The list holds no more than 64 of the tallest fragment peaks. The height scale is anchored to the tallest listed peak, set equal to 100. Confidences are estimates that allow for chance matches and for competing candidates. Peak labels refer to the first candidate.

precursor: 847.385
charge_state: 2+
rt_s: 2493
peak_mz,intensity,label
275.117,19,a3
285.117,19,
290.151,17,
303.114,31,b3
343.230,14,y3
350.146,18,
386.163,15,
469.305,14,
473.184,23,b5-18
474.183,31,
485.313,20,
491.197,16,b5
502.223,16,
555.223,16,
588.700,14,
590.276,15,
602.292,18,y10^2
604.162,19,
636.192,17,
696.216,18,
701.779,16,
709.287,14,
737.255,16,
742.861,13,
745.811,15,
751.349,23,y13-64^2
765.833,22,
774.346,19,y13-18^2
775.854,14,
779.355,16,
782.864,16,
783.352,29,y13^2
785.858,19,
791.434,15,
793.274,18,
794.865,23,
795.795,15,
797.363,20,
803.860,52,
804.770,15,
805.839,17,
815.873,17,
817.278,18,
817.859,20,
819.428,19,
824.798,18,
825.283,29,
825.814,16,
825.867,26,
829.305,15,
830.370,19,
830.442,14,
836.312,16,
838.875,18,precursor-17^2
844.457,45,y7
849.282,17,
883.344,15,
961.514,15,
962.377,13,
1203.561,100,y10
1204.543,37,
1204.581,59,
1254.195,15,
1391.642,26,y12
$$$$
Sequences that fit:
* GAC[Propionamide]STPDM[Oxidation]PQFEPVK (very likely)
Modified residues: propionamide on C3 and oxidation on M8; Bond coverage: 5 of 14; Protein match: Band 4.1-like protein 1 (EPB41L1, Q9H4G0); Species: Homo sapiens; Measured neutral mass: 1692.755 Da

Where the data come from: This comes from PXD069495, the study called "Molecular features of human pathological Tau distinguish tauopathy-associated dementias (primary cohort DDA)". The specimen is from Homo sapiens. Conditions of this sample: material: cerebral cortex; clinical group: chronic traumatic encephalopathy; extract: sarkosyl-insoluble fraction. Digestion: trypsin. Spectrometer: timsTOF Pro.